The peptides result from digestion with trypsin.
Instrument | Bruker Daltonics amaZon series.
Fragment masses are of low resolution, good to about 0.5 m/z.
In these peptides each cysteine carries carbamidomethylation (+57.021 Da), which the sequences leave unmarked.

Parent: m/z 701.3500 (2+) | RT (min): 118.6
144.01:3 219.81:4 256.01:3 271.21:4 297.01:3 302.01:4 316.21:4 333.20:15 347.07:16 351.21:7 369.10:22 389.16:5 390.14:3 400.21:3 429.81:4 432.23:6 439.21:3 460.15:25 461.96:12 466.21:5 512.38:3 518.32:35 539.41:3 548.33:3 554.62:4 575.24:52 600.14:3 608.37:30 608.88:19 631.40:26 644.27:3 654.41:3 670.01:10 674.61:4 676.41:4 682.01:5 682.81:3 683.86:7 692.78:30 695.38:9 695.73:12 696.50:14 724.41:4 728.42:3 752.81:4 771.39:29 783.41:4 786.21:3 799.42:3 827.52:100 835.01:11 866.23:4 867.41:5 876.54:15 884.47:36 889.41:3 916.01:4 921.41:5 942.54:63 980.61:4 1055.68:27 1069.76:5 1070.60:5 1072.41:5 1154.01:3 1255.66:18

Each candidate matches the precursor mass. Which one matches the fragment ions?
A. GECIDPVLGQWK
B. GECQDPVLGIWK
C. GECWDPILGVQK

Answer: A
A count of matched b and y ions gives 14 for A, 7 for B and 4 for C.

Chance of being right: 99%
Annotation:
y(2)	333.20
y(4)	518.32
y(5)	631.40
y(7)	827.52
y(8)	942.54
y(9)	1055.68
y(10)^2	608.37
b(3)	347.07
b(4)	460.15
b(5)	575.24
b(7)	771.39
b(8)	884.47
b(11)	1255.66
y(2)-NH3	316.21
b(6)-H2O	654.41
a(4)	432.23
a(6)	644.27
parent-H2O^2	692.78